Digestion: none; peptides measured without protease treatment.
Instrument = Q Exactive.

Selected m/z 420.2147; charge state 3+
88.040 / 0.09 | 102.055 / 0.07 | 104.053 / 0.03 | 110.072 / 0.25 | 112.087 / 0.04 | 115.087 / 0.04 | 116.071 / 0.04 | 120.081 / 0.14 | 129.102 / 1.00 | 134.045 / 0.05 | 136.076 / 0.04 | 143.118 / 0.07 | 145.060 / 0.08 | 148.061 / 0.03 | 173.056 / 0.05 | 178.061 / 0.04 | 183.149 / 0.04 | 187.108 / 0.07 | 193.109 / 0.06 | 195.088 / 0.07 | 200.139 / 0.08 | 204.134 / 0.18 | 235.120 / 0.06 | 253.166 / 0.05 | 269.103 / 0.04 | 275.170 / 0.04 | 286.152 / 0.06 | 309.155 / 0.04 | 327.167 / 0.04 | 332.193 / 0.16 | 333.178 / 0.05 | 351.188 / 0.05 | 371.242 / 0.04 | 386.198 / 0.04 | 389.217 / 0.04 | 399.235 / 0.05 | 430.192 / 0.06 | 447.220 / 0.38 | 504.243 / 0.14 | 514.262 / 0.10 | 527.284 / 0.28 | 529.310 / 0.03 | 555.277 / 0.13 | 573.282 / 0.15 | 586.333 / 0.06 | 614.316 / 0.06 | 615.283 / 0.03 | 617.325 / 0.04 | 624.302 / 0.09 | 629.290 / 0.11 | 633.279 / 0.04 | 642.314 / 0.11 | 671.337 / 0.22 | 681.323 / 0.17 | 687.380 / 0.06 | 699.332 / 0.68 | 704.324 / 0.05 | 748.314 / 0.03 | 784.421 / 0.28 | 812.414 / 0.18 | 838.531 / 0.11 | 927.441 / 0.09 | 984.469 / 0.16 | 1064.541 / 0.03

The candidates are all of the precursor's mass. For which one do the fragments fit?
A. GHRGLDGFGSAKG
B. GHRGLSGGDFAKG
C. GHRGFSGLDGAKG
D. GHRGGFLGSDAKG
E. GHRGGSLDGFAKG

C fits best. b and y ions matched to peaks: 6 for A, 7 for B, 14 for C, 6 for D and 7 for E.

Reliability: 99%
Ion assignments: 88.040 -> D immonium | 110.072 -> H immonium | 112.087 -> R-NH3 immonium | 120.081 -> F immonium | 145.060 -> SG internal | 173.056 -> DG internal | 187.108 -> y2-NH3 | 195.088 -> b2 | 200.139 -> AK internal | 204.134 -> y2 | 275.170 -> y3 | 332.193 -> y4 | 333.178 -> b3-H2O | 351.188 -> b3 | 430.192 -> y5-NH3 | 447.220 -> y5 | 527.284 -> a5 | 555.277 -> b5 | 614.316 -> a6 | 617.325 -> y7 | 624.302 -> b6-H2O | 642.314 -> b6 | 671.337 -> a7 | 681.323 -> b7-H2O | 699.332 -> b7 | 784.421 -> a8 | 812.414 -> b8 | 927.441 -> b9 | 984.469 -> b10 | 1064.541 -> y11